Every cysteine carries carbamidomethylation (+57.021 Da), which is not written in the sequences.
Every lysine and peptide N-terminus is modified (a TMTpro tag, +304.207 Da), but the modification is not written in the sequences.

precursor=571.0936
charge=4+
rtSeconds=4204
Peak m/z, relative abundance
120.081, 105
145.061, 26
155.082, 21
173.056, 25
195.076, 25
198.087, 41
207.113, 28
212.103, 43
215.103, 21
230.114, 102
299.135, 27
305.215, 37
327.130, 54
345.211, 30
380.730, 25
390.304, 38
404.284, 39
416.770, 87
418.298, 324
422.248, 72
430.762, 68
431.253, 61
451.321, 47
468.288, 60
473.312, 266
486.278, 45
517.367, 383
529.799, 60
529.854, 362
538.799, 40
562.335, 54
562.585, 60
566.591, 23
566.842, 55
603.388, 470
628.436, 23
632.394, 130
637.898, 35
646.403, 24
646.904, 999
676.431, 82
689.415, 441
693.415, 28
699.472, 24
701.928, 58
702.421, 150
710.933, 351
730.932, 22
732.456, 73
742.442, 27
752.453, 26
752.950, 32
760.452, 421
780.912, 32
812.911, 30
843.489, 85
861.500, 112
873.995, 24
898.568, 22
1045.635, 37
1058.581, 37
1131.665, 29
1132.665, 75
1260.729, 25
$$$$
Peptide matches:
1) LVN(deam)GATQSFIIRPQK [near certain, 99%]
PTMs: deamidation on N3
Calculated mass: 2280.3451 Da
Matched intensity: 82%
Bonds covered: 13 of 14
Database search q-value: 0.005
Source protein: Focal adhesion kinase 1 (Ptk2, P34152)
Neutral mass: 2280.345 Da
Matched peaks:
ion	m/z
y1	451.32
y3	676.43
y4++	416.77
y5++	473.31
y6++	529.85
y7++	603.39
y8++	646.90
y9++	710.93
b1	418.30
b2	517.37
b3	632.39
b4	689.42
b5	760.45
b6	861.50
y8-H2O++	637.90
y9-H2O++	701.93
y9-NH3++	702.42
y10-H2O++	752.45
y10-NH3++	752.95
y13-H2O++	874.00
b5-H2O	742.44
b6-H2O	843.49
b8-H2O	1058.58
a1	390.30
a5	732.46
parent-H2O++++	566.59
parent-NH3++++	566.84
N(deam)G-CO internal	145.06
N(deam)G internal	173.06
TQ-H2O internal	212.10
VN(deam) internal	215.10
TQ internal	230.11
imm F	120.08
whole tag	305.22

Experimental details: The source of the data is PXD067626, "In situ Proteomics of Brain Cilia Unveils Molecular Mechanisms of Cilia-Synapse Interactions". This one is from Mus musculus. Sample conditions: extract: streptavidin-enriched biotinylated proteins; fraction: fraction 11. The protein sample was treated with trypsin for digestion. Note that fragmentation was by HCD.